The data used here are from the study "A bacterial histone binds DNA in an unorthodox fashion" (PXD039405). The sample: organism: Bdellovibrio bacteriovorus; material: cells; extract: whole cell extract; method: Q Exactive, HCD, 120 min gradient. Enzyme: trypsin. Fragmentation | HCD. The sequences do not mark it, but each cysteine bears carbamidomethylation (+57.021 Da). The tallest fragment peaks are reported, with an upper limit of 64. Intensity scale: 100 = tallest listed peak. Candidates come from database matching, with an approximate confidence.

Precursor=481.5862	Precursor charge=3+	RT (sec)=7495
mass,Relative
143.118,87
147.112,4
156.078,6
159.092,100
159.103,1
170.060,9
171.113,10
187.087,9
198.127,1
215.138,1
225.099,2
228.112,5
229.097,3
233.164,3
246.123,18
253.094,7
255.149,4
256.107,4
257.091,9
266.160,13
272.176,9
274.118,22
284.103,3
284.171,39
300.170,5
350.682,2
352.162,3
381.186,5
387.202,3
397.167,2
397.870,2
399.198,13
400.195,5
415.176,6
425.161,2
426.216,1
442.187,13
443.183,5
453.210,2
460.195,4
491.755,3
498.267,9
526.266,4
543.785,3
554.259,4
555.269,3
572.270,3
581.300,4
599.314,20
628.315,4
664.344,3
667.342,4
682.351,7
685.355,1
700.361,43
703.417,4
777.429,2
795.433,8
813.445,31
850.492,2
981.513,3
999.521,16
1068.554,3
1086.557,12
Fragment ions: 147.112 [y1], 284.171 [y2], 399.198 [y3], 498.267 [y4], 599.314 [y5], 700.361 [y6], 350.682 [y6^2], 813.445 [y7], 999.521 [y8], 1086.557 [y9], 543.785 [y9^2], 171.113 [b2], 266.160 [y2-18], 381.186 [y3-18], 581.300 [y5-18], 682.351 [y6-18], 795.433 [y7-18], 981.513 [y8-18], 491.755 [y8-17^2], 1068.554 [y9-18], 628.315 [y10-17^2], 426.216 [b4-18], 143.118 [a2], 215.138 [int(LT)], 225.099 [int(DH-28)], 246.123 [int(WS-28)], 253.094 [int(DH)], 256.107 [int(WS-18)], 272.176 [int(IW-28)], 274.118 [int(WS)], 300.170 [int(IW)], 352.162 [int(VDH)], 387.202 [int(IWS)], 442.187 [int(WSW-18)], 453.210 [int(TVDH)], 460.195 [int(WSW)], 159.092 [Imm-W]
ID: GIWSWLTTVDHK, high, 98%
PTMs: none | Mass error: +0.9 ppm | Share of listed intensity explained: 83% | Backbone bonds with an ion: 10 of 11